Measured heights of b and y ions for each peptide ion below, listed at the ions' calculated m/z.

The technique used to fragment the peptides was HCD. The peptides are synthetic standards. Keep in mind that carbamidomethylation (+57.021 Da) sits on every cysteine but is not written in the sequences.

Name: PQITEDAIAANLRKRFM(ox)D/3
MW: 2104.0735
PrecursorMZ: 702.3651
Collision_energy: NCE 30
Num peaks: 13
134.045 2 y1
226.119 100 b2
339.203 22 b3
440.250 3 b4
569.293 2 b5
583.809 1 y9 2+
684.320 2 b6
711.388 17 y12 2+
768.901 13 y13 2+
833.422 15 y14 2+
883.946 61 y15 2+
940.488 68 y16 2+
1004.518 12 y17 2+

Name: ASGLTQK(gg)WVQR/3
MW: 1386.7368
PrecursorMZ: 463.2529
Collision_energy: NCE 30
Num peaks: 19
159.076 29 b2
175.119 32 y1
216.098 3 b3
303.178 51 y2
329.182 4 b4
402.246 62 y3
415.735 8 y5 2+
430.230 5 b5
479.764 9 y6 2+
530.288 37 y7 2+
586.830 10 y8 2+
588.325 100 y4
607.320 6 b10 2+
615.341 13 y9 2+
658.857 15 y10 2+
800.426 5 b7
830.463 50 y5
958.522 24 y6
1059.569 19 y7

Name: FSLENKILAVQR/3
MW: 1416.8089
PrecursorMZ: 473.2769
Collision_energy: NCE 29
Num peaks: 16
175.119 6 y1
235.108 11 b2
293.687 2 y5 2+
303.178 10 y2
348.192 2 b3
360.190 1 b6 2+
402.246 26 y3
471.298 4 y8 2+
473.283 100 y4
477.234 4 b4
586.367 41 y5
592.362 2 y10 2+
699.451 10 y6
719.372 8 b6
832.456 13 b7
941.589 3 y8

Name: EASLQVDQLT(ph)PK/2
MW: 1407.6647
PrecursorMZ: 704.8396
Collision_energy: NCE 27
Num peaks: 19
147.113 4 y1
201.087 13 b2
244.166 29 y2
288.119 23 b3
401.203 8 b4
425.180 30 y3
504.742 10 y8 2+
529.262 11 b5
538.264 5 y4
561.284 9 y9 2+
604.800 6 y10 2+
628.330 7 b6
666.322 9 y5
781.349 80 y6
880.418 100 y7
984.500 3 b9
1008.476 40 y8
1121.560 21 y9
1208.592 27 y10

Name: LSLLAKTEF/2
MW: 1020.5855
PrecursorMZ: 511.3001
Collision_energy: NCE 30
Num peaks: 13
166.086 30 y1
201.123 69 b2
314.207 26 b3
396.177 7 y3
411.242 7 y7 2+
427.292 3 b4
498.329 3 b5
524.271 29 y4
595.309 100 y5
708.393 82 y6
821.477 44 y7
856.514 7 b8
908.509 39 y8

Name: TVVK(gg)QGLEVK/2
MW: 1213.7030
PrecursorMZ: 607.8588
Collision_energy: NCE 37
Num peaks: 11
147.113 38 y1
201.123 100 b2
246.181 43 y2
375.224 12 y3
458.267 10 y7 2+
507.801 13 y8 2+
545.329 56 y5
673.388 51 y6
840.494 4 b7
915.526 69 y7
1014.594 70 y8

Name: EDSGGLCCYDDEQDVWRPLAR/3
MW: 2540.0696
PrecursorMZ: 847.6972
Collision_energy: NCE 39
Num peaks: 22
175.119 86 y1
245.077 24 b2
246.156 9 y2
306.701 3 y5 2+
399.740 8 y6 2+
446.152 6 b5
449.275 80 y7 2+
456.293 100 y4
506.788 11 y8 2+
559.236 3 b6
570.817 29 y9 2+
612.394 6 y5
635.339 70 y10 2+
692.852 69 y11 2+
750.365 31 y12 2+
798.473 4 y6
831.897 30 y13 2+
897.542 17 y7
911.912 22 y14 2+
991.928 23 y15 2+
1012.569 3 y8
1105.491 5 y18 2+

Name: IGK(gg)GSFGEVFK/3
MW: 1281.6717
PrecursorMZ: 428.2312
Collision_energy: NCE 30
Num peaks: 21
147.113 32 y1
171.113 8 b2
197.128 2 y3 2+
279.156 1 b5 2+
290.160 2 y5 2+
294.181 64 y2
363.695 8 y6 2+
393.250 38 y3
413.251 6 b3
470.272 2 b4
522.292 18 y4
556.790 29 y9 2+
557.304 24 b5
579.314 100 y5
704.373 4 b6
726.382 23 y6
761.394 2 b7
813.414 13 y7
870.436 67 y8
890.437 2 b8
1112.573 2 y9